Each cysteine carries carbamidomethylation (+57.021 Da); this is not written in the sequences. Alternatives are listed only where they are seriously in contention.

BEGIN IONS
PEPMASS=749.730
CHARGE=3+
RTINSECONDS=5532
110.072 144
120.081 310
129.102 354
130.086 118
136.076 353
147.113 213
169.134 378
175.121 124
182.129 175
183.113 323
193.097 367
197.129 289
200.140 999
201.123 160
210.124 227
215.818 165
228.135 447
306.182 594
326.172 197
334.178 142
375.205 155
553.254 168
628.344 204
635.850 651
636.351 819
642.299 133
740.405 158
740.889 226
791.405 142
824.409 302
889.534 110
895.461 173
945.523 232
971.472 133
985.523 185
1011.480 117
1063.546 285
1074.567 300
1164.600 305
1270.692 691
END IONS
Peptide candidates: {"TKHLLNVINENFGTLAFCR": "90%"}
Calculated monoisotopic mass: 2246.1630 Da
Cleavages seen: 5 of 18
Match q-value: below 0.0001
Protein match: Methionine aminopeptidase 2 (Metap2, O08663)
Position in protein: 399-417
Observed mass: 2246.168 Da
Peaks accounted for: immonium H at 110.07, immonium F at 120.08, y1 at 175.12, y4 at 553.25, b13++ at 740.89, y7 at 824.41, y8 at 971.47

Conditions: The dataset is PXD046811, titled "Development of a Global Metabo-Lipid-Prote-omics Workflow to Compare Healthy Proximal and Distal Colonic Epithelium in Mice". Organism: Mus musculus. Recorded for this sample: genotype: wild type; health: healthy. Digest: trypsin. Setup: Q Exactive HF-X, HCD.